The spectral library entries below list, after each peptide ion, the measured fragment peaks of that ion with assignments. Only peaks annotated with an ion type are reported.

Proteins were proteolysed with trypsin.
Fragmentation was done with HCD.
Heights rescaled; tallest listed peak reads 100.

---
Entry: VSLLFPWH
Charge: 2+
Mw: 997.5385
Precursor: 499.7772
msms:
  110.071: 19  # immonium H
  120.081: 14  # immonium F
  156.077: 100  # y1
  159.092: 11  # immonium W
  159.113: 30  # a2
  169.097: 8  # b2-H2O
  173.129: 19  # int. SL-CO
  187.108: 24  # b2
  199.181: 19  # int. LL-CO
  201.124: 13  # int. SL
  217.134: 9  # int. FP-CO
  227.176: 9  # int. LL
  233.165: 4  # int. LF-CO
  245.129: 8  # int. FP
  256.145: 15  # int. PW-CO
  261.160: 5  # int. LF
  282.181: 32  # b3-H2O
  284.139: 25  # int. PW
  293.643: 1  # y4++
  296.197: 2  # int. SLL-H2O
  300.192: 5  # b3
  314.208: 10  # int. SLL
  324.146: 4  # y2-H2O
  342.156: 27  # y2
  358.213: 2  # int. LFP
  385.282: 1  # a4
  413.276: 2  # b4
  421.199: 6  # y3-H2O
  431.208: 10  # int. FPW
  439.209: 94  # y3
  461.278: 1  # int. SLLF
  471.299: 1  # int. LLFP
  544.293: 1  # int. LFPW
  568.266: 5  # y4-H2O
  586.277: 40  # y4
  699.361: 11  # y5
  812.444: 5  # y6
  899.473: 7  # y7
Match confidence: 99%

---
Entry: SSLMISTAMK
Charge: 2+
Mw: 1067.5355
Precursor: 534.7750
msms:
  104.053: 19  # immonium M
  129.102: 31  # y1-H2O
  130.086: 17  # y1-NH3
  145.097: 3  # int. TA-CO
  147.077: 36  # a2
  147.113: 29  # y1
  157.061: 10  # b2-H2O
  173.092: 5  # int. TA
  173.129: 36  # int. SL-CO
  175.071: 34  # b2
  183.113: 3  # int. SL-H2O
  201.124: 17  # int. SL
  217.137: 40  # int. LM-CO
  242.114: 17  # int. STA-H2O
  245.132: 23  # int. LM
  260.124: 11  # int. STA
  260.142: 4  # y2-H2O
  270.145: 76  # b3-H2O
  278.154: 29  # y2
  284.161: 5  # int. IST-H2O
  288.155: 26  # b3
  302.171: 4  # int. IST
  332.164: 6  # y3-NH3
  349.191: 21  # y3
  358.214: 3  # int. LMI
  373.208: 7  # int. ISTA
  391.165: 11  # int. STAM
  391.197: 2  # y7++
  419.196: 6  # b4
  432.227: 3  # y4-H2O
  450.239: 21  # y4
  519.258: 5  # y5-H2O
  537.271: 68  # y5
  632.345: 3  # y6-H2O
  650.355: 100  # y6
  763.382: 3  # y7-H2O
  781.395: 93  # y7
  894.477: 26  # y8
  981.508: 3  # y9
Match confidence: 99%

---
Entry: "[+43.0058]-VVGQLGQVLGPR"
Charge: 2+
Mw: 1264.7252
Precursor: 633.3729
msms:
  101.071: 11  # immonium Q
  115.087: 36  # a1
  129.103: 4  # int. VG-CO
  143.082: 36  # b1
  157.098: 6  # int. VG
  158.092: 1  # y1-NH3
  175.119: 5  # y1
  186.087: 15  # int. GQ
  214.155: 4  # a2
  242.150: 21  # b2
  255.146: 4  # y2-NH3
  272.172: 6  # y2
  285.156: 35  # int. VGQ
  299.172: 18  # b3
  312.168: 6  # y3-NH3
  329.193: 29  # y3
  398.240: 4  # int. VGQL
  410.205: 2  # b4-NH3
  425.250: 3  # y4-NH3
  427.229: 3  # b4
  442.278: 14  # y4
  504.288: 2  # y10-NH3++
  540.317: 2  # b5
  541.347: 9  # y5
  669.403: 11  # y6
  709.400: 4  # y7-NH3
  726.426: 100  # y7
  824.465: 2  # b8
  839.511: 56  # y8
  950.539: 4  # y9-NH3
  967.569: 16  # y9
  1007.566: 11  # y10-NH3
  1024.590: 58  # y10
  1106.639: 2  # y11-NH3
  1123.659: 21  # y11
Match confidence: 85%

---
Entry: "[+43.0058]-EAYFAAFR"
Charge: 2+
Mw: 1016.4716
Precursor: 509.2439
msms:
  102.055: 53  # immonium E
  112.087: 2  # immonium R-NH3
  120.081: 34  # immonium F
  136.076: 87  # immonium Y
  145.061: 33  # a1
  158.093: 6  # y1-NH3
  173.056: 97  # b1
  175.119: 26  # y1
  191.118: 6  # int. FA-CO
  207.113: 6  # int. AY-CO
  216.098: 1  # a2
  219.113: 8  # int. FA
  235.108: 3  # int. AY
  244.093: 49  # b2
  283.144: 12  # int. YF-CO
  290.150: 8  # int. FAA
  305.161: 14  # y2-NH3
  311.139: 5  # int. YF
  322.188: 8  # y2
  376.198: 7  # y3-NH3
  379.161: 3  # a3
  382.176: 8  # int. AYF
  393.225: 24  # y3
  407.156: 5  # b3
  446.250: 1  # y4-H2O
  447.234: 4  # y4-NH3
  453.214: 3  # int. AYFA
  464.262: 65  # y4
  594.303: 5  # y5-NH3
  611.330: 100  # y5
  757.365: 2  # y6-NH3
  774.393: 48  # y6
  845.431: 56  # y7
Match confidence: 90%